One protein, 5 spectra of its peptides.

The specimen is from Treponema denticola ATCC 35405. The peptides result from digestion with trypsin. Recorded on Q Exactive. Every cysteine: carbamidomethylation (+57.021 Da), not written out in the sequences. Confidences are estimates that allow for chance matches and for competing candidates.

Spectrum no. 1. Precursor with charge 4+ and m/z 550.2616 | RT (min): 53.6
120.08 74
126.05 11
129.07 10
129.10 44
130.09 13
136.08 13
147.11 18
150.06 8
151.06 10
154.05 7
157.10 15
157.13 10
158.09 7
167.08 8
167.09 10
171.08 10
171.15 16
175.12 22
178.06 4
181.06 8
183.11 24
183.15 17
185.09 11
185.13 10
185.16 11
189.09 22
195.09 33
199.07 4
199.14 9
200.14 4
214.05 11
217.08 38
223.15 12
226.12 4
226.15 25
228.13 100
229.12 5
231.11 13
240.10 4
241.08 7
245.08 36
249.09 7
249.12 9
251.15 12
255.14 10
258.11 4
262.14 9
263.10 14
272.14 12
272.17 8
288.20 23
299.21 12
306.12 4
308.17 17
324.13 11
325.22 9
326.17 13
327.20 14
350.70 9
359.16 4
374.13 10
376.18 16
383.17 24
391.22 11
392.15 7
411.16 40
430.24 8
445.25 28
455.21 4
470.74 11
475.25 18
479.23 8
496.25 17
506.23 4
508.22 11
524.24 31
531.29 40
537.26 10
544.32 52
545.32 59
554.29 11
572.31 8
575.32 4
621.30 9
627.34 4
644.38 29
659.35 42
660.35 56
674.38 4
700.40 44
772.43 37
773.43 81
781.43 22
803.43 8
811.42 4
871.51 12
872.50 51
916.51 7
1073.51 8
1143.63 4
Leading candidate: SEGHIPLDEFDEEPKVNDK
Confidence: 99%
Competing matches: none in contention
Assignments: y1 at 147.11 | y2 at 262.14 | y3 at 376.18 | y4 at 475.25 | y6 at 700.40 | y6 2+ at 350.70 | y9 at 1073.51 | y9 2+ at 537.26 | b2 at 217.08 | b4 at 411.16 | b5 at 524.24 | b6 at 621.30 | y1-H2O at 129.10 | y1-NH3 at 130.09 | y7-H2O at 811.42 | y8-H2O 2+ at 470.74 | b2-H2O at 199.07 | b5-H2O at 506.23 | a2 at 189.09 | a4 at 383.17 | a5 at 496.25 | int EGH-H2O at 306.12 | int GHI at 308.17 | int EGH at 324.13 | int PKV at 325.22 | int PLD at 326.17 | int DEF at 392.15 | int PLDE at 455.21 | int PKVND at 554.29 | imm. F at 120.08

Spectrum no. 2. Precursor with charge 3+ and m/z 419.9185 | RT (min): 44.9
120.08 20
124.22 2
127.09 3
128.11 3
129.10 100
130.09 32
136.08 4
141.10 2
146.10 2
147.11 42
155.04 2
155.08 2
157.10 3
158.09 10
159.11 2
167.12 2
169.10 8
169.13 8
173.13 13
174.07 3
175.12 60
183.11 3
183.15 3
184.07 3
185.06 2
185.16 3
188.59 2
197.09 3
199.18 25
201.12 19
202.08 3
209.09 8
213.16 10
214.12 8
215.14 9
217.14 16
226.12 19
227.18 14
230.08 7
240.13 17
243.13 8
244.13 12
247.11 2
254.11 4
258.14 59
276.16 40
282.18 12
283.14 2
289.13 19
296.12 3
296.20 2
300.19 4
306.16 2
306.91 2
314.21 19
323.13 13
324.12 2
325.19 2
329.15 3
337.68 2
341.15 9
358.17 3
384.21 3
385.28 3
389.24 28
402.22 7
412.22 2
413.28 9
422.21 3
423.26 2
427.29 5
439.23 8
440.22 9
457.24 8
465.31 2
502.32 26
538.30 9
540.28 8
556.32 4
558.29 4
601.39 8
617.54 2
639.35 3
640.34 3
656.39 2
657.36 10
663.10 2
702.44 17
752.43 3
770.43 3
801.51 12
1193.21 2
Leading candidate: VNDKVTVLIEK
Confidence: 99%
Competing matches: none in contention
Assignments: y1 at 147.11 | y2 at 276.16 | y3 at 389.24 | y4 at 502.32 | y5 at 601.39 | y6 at 702.44 | y7 at 801.51 | y8 2+ at 465.31 | b2 at 214.12 | b3 at 329.15 | b4 at 457.24 | b6 at 657.36 | y1-H2O at 129.10 | y1-NH3 at 130.09 | y2-H2O at 258.14 | b2-NH3 at 197.09 | b4-H2O at 439.23 | b4-NH3 at 440.22 | b5-H2O at 538.30 | b6-H2O at 639.35 | int VTV-H2O at 282.18 | int TVL-H2O at 296.20 | int VTV at 300.19 | int TVL at 314.21 | int NDK at 358.17 | int VTVL at 413.28 | int TVLI at 427.29

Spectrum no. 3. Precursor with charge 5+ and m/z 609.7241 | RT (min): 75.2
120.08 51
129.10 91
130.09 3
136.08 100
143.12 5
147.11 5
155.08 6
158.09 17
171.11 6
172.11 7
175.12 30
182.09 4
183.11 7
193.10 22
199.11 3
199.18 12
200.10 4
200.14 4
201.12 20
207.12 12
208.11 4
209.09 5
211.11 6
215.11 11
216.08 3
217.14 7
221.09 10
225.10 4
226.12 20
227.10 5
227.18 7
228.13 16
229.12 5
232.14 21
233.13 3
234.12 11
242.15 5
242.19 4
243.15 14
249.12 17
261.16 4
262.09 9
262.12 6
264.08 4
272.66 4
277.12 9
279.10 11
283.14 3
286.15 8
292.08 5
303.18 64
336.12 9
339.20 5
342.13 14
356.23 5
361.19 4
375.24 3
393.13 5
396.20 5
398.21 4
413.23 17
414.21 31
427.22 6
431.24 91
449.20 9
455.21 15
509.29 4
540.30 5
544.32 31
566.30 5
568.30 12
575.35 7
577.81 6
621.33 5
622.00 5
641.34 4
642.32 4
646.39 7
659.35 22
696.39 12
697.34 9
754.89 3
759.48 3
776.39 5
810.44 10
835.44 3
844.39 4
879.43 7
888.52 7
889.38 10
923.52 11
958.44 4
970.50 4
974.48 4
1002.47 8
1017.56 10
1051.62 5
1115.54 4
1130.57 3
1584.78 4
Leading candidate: INKPEDILKPGDKVTCMILGYDIQAGR
Confidence: 99%
Competing matches: none in contention
Assignments: y1 at 175.12 | y2 at 232.14 | y3 at 303.18 | y4 at 431.24 | y5 at 544.32 | y5 2+ at 272.66 | y6 at 659.35 | y8 at 879.43 | b2 at 228.13 | b3 at 356.23 | b7 at 810.44 | b8 at 923.52 | b9 at 1051.62 | b17 2+ at 970.50 | y1-NH3 at 158.09 | y2-NH3 at 215.11 | y3-NH3 at 286.15 | y4-H2O at 413.23 | y4-NH3 at 414.21 | y6-H2O at 641.34 | y6-NH3 at 642.32 | b2-NH3 at 211.11 | b3-NH3 at 339.20 | a2 at 200.14 | int LG-CO at 143.12 | int PG at 155.08 | int LG at 171.11 | int QA-CO at 172.11 | int VT-H2O at 183.11 | int GY-CO at 193.10 | int PE-CO at 199.11 | int IL-CO at 199.18 | int QA at 200.10 | int VT at 201.12 | int PE-H2O at 209.09 | int GY at 221.09 | int PE at 227.10 | int IL at 227.18 | int DI at 229.12 | int IQ at 242.15 | int LK at 242.19 | int NK at 243.15 | int TC at 262.09 | int CM-CO at 264.08 | int YD at 279.10 | int CM at 292.08 | int GYD at 336.12 | int PED at 342.13 | int TCM at 393.13 | int KPGD at 398.21 | int LGYD at 449.20 | int PEDI at 455.21 | int PEDIL at 568.30 | int PEDILK at 696.39 | imm. Y at 136.08

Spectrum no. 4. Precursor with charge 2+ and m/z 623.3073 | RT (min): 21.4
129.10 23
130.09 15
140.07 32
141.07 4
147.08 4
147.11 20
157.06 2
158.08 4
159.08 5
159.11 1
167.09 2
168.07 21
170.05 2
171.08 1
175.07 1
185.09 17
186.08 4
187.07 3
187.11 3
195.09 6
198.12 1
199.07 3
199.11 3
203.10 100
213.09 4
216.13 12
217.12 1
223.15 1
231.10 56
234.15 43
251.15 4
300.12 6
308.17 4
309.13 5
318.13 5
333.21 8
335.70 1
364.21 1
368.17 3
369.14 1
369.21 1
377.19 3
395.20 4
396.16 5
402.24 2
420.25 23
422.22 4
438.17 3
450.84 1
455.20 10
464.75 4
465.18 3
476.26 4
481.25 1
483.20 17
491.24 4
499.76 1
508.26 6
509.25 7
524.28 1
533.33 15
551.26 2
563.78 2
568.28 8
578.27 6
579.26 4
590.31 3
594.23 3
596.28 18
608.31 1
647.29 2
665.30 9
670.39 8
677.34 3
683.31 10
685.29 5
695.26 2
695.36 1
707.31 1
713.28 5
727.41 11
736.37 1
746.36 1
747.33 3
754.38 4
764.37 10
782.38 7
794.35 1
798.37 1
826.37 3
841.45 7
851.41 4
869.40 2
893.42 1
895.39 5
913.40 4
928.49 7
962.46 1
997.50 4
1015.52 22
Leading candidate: TESSNGHLSVSK
Confidence: 99%
Competing matches: none in contention
Assignments: y1 at 147.11 | y2 at 234.15 | y3 at 333.21 | y4 at 420.25 | y5 at 533.33 | y6 at 670.39 | y6 2+ at 335.70 | y7 at 727.41 | y7 2+ at 364.21 | y8 at 841.45 | y9 at 928.49 | y9 2+ at 464.75 | y10 at 1015.52 | y10 2+ at 508.26 | b2 at 231.10 | b3 at 318.13 | b7 at 713.28 | b8 at 826.37 | b9 at 913.40 | y1-H2O at 129.10 | y1-NH3 at 130.09 | y2-H2O at 216.13 | y2-NH3 at 217.12 | y4-H2O at 402.24 | y10-H2O at 997.50 | y11-H2O 2+ at 563.78 | b2-H2O at 213.09 | b3-H2O at 300.12 | b9-H2O at 895.39 | a2 at 203.10 | a7 at 685.29 | a8 at 798.37 | int SS-CO at 147.08 | int SS-H2O at 157.06 | int SV-CO at 159.11 | int GH-CO at 167.09 | int SS at 175.07 | int SV at 187.11 | int GH at 195.09 | int HL-CO at 223.15 | int HL at 251.15 | int GHL at 308.17 | int NGH at 309.13 | int GHLS at 395.20 | int SNGH at 396.16 | int NGHL at 422.22

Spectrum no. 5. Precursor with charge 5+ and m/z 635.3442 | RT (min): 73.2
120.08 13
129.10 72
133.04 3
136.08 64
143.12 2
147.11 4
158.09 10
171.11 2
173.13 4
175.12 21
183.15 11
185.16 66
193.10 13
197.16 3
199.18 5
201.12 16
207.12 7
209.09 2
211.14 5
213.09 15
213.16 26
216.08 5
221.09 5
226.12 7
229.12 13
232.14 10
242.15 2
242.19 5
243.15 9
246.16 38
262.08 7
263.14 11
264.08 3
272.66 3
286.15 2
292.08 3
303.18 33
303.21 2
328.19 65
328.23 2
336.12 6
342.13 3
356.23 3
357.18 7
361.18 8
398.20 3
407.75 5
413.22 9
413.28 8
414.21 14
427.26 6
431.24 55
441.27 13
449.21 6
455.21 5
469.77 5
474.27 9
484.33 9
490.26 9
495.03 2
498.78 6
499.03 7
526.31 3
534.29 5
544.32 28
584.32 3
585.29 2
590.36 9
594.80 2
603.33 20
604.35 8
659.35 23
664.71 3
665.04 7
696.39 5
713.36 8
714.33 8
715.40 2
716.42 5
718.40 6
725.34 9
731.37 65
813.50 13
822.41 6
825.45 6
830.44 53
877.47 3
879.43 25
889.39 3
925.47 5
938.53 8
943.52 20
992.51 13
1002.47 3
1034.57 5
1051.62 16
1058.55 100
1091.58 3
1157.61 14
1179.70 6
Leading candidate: KINKPEDILKPGDKVTCMILGYDIQAGR
Confidence: 99%
Competing matches: none in contention
Assignments: y1 at 175.12 | y2 at 232.14 | y3 at 303.18 | y4 at 431.24 | y5 at 544.32 | y5 2+ at 272.66 | y6 at 659.35 | y7 at 822.41 | y8 at 879.43 | y9 at 992.51 | b2 at 242.19 | b3 at 356.23 | b4 at 484.33 | b7 at 825.45 | b7 2+ at 413.22 | b8 at 938.53 | b8 2+ at 469.77 | b9 at 1051.62 | b9 2+ at 526.31 | b10 at 1179.70 | b10 2+ at 590.36 | y1-NH3 at 158.09 | y3-NH3 at 286.15 | y4-NH3 at 414.21 | int GYD at 336.12 | int PED at 342.13 | int DIQ at 357.18 | int KPGD at 398.20 | int LGYD at 449.21 | int PEDI at 455.21 | int PEDILK at 696.39 | imm. C(cam) at 133.04 | imm. Y at 136.08

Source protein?
Cytidylate kinase (cmk, Q73KY7).

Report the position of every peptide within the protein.
SEGHIPLDEFDEEPKVNDK (296-314), VNDKVTVLIEK (311-321), TESSNGHLSVSK (322-333), KINKPEDILKPGDKVTCMILGYDIQAGR (565-592), INKPEDILKPGDKVTCMILGYDIQAGR (566-592).

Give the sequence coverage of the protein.
Of 811 residues, they cover 66 (8%).